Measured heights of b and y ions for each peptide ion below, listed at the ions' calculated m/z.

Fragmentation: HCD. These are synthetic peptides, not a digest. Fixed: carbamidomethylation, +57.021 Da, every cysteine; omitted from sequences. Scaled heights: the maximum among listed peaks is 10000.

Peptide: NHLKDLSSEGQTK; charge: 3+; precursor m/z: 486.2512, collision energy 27
147.113	1801 (y1)
248.160	900 (y2)
304.661	500 (b5++)
325.161	1000 (y6++)
361.203	1400 (b6++)
368.677	600 (y7++)
404.719	1600 (b7++)
425.219	500 (y8++)
433.241	4600 (y4)
448.235	2900 (b8++)
493.288	400 (b4)
541.267	300 (b10++)
562.283	4299 (y5)
608.315	3899 (b5)
649.315	10000 (y6)
671.852	2200 (y12++)
721.399	2000 (b6)
736.347	7500 (y7)
808.431	700 (b7)
849.431	600 (y8)
964.458	300 (y9)

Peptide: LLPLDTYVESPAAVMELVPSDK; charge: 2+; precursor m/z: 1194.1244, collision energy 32
147.113	300 (y1)
227.175	700 (b2)
262.140	700 (y2)
324.228	600 (b3)
349.172	700 (y3)
446.225	10000 (y4)
545.293	1700 (y5)
552.339	200 (b5)
653.387	300 (b6)
658.377	800 (y6)
787.420	500 (y7)
816.450	300 (b7)
915.519	200 (b8)
918.460	1000 (y8)
1017.529	600 (y9)
1044.561	200 (b9)
1088.566	500 (y10)
1131.593	300 (b10)
1159.603	200 (y11)
1256.656	5601 (y12)
1343.688	1100 (y13)
1472.730	1200 (y14)
1571.799	700 (y15)
1734.862	300 (y16)
1835.910	200 (y17)
1950.937	100 (y18)

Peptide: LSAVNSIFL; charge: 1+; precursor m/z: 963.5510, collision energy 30
132.102	1632 (y1)
201.123	4285 (b2)
272.160	9390 (b3)
279.170	8164 (y2)
371.229	10000 (b4)
485.272	5918 (b5)
572.304	9390 (b6)
685.388	3062 (b7)

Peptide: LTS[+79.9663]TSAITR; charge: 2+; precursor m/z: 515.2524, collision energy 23
175.119	1400 (y1)
215.139	7500 (b2)
276.167	2300 (y2)
382.137	800 (b3)
389.251	1700 (y3)
458.710	5498 (y8++)
460.288	2100 (y4)
547.320	3501 (y5)
648.367	2800 (y6)
815.366	10000 (y7)
916.414	2700 (y8)

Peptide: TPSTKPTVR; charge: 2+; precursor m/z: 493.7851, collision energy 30
175.119	1801 (y1)
199.108	1899 (b2)
286.140	500 (b3)
351.219	400 (y6++)
394.735	4199 (y7++)
443.261	9902 (y8++)
472.288	10000 (y4)
515.282	500 (b5)
600.383	2200 (y5)
701.430	2700 (y6)
788.462	5298 (y7)

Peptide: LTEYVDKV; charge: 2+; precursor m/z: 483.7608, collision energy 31
118.086	2500 (y1)
215.139	8501 (b2)
246.181	7998 (y2)
344.182	1600 (b3)
361.208	10000 (y3)
460.277	6001 (y4)
623.340	8101 (y5)
752.383	9199 (y6)
853.430	9502 (y7)

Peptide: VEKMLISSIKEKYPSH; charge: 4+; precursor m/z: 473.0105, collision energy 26
156.077	2717 (y1)
229.118	544 (b2)
243.109	217 (y2)
252.116	217 (y4++)
301.173	326 (b5++)
340.162	1305 (y3)
357.213	217 (b3)
357.715	326 (b6++)
392.540	1087 (y10+++)
430.235	326 (y11+++)
444.732	761 (y7++)
467.929	217 (y12+++)
488.254	435 (b4)
501.274	544 (y8++)
503.225	435 (y4)
517.293	217 (b13+++)
544.790	1848 (y9++)
554.308	2174 (y14+++)
565.336	109 (b10++)
588.306	10000 (y10++)
597.322	1957 (y15+++)
601.338	2391 (b5)
631.320	217 (y5)
644.848	1522 (y11++)
693.905	217 (b12++)
701.390	652 (y12++)
714.422	326 (b6)
760.362	544 (y6)
766.911	761 (y13++)
888.457	326 (y7)

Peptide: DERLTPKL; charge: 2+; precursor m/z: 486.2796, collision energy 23
132.102	700 (y1)
245.077	100 (b2)
260.197	300 (y2)
308.158	300 (b5++)
356.685	700 (b6++)
357.250	2300 (y3)
364.245	400 (y6++)
401.178	300 (b3)
420.732	2400 (b7++)
428.766	5698 (y7++)
458.297	200 (y4)
514.262	500 (b4)
615.310	10000 (b5)
712.362	200 (b6)
840.457	1300 (b7)

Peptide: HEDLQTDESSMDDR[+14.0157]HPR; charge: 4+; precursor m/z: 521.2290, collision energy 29
175.119	200 (y1)
267.109	1100 (b2)
272.172	600 (y2)
290.177	2900 (y4++)
312.143	1100 (b5++)
347.691	3301 (y5++)
362.667	400 (b6++)
372.173	300 (y9+++)
382.136	3701 (b3)
405.204	300 (y6++)
409.231	200 (y3)
470.725	1600 (y7++)
495.220	6499 (b4)
514.241	3701 (y8++)
557.757	10000 (y9++)
622.278	9800 (y10++)
623.278	5400 (b5)
679.791	7798 (y11++)
724.326	700 (b6)
730.315	9399 (y12++)
839.353	1000 (b7)

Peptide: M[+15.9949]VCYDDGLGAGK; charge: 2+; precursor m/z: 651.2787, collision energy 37
147.113	2400 (y1)
204.134	7002 (y2)
247.111	4299 (b2)
275.171	3000 (y3)
332.193	10000 (y4)
407.142	3301 (b3)
445.277	1899 (y5)
502.298	6802 (y6)
617.325	3999 (y7)
732.352	5000 (y8)
895.416	3999 (y9)
1055.446	3999 (y10)
1154.515	600 (y11)

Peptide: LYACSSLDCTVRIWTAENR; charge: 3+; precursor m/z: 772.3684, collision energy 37
175.119	8599 (y1)
277.155	6899 (b2)
289.162	6201 (y2)
348.192	1100 (b3)
489.242	1600 (y4)
590.289	1500 (y5)
623.339	900 (y10++)
703.354	10000 (y11++)
760.867	2200 (y12++)
776.369	3000 (y6)
817.409	800 (y13++)
860.925	3401 (y14++)
889.453	2600 (y7)
904.441	5898 (y15++)
984.457	5000 (y16++)
1019.975	10000 (y17++)
1101.507	1000 (y18++)